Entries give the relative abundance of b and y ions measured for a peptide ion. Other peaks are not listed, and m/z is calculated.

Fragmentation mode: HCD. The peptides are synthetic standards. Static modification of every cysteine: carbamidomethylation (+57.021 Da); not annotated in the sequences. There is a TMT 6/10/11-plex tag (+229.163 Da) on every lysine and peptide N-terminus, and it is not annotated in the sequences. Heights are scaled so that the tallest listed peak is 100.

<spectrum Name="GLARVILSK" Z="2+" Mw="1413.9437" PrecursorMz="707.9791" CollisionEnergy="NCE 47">
<mz_array>287.192 314.211 376.276 400.276 463.308 471.313 576.392 627.414 689.476 726.482 788.544 839.566 952.651 1015.683 1039.682</mz_array>
<intensity_array>96 11 56 100 58 67 38 51 24 7 16 9 7 4 9</intensity_array>
<ann>"b1" "b4 2+" "y1" "b2" "y2" "b3" "y3" "b4" "y4" "b5" "y5" "b6" "b7" "y7" "b8"</ann>
</spectrum>

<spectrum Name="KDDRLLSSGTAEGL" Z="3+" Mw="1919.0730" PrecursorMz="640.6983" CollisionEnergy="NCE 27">
<mz_array>132.102 189.123 318.166 351.731 389.203 409.245 487.295 600.379 643.895 687.411 702.455 715.922 766.446 801.964 817.482 866.486 894.996 1103.605 1218.632</mz_array>
<intensity_array>24 53 9 15 3 13 1 7 4 4 4 12 29 60 3 100 41 3 3</intensity_array>
<ann>"y1" "y2" "y3" "b2 2+" "y4" "b3 2+" "b4 2+" "b6 2+" "b7 2+" "b8 2+" "b2" "b9 2+" "b10 2+" "b11 2+" "b3" "b12 2+" "b13 2+" "y11" "y12"</ann>
</spectrum>

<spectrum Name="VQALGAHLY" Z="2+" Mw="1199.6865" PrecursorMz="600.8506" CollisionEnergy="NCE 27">
<mz_array>295.165 329.239 432.224 453.772 510.314 528.334 560.283 641.418 698.440 769.477 906.536</mz_array>
<intensity_array>4 1 5 100 46 1 1 3 6 30 5</intensity_array>
<ann>"y2" "b1" "y3" "b7 2+" "b8 2+" "b3" "y5" "b4" "b5" "b6" "b7"</ann>
</spectrum>

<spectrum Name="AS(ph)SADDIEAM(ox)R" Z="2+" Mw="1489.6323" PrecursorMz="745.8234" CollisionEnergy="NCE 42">
<mz_array>175.119 301.207 393.191 468.206 555.238 626.275 635.318 741.302 856.329 969.413 1098.455</mz_array>
<intensity_array>100 77 6 9 3 5 8 10 31 8 2</intensity_array>
<ann>"y1" "b1" "y3" "b2" "b3" "b4" "y5" "b5" "b6" "b7" "b8"</ann>
</spectrum>

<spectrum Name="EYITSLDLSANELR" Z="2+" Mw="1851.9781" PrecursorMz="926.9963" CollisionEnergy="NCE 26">
<mz_array>288.203 359.213 522.276 635.360 802.442 1051.551 1218.632</mz_array>
<intensity_array>33 33 33 33 100 67 33</intensity_array>
<ann>"y2" "b1" "b2" "b3" "y7" "b7" "y11"</ann>
</spectrum>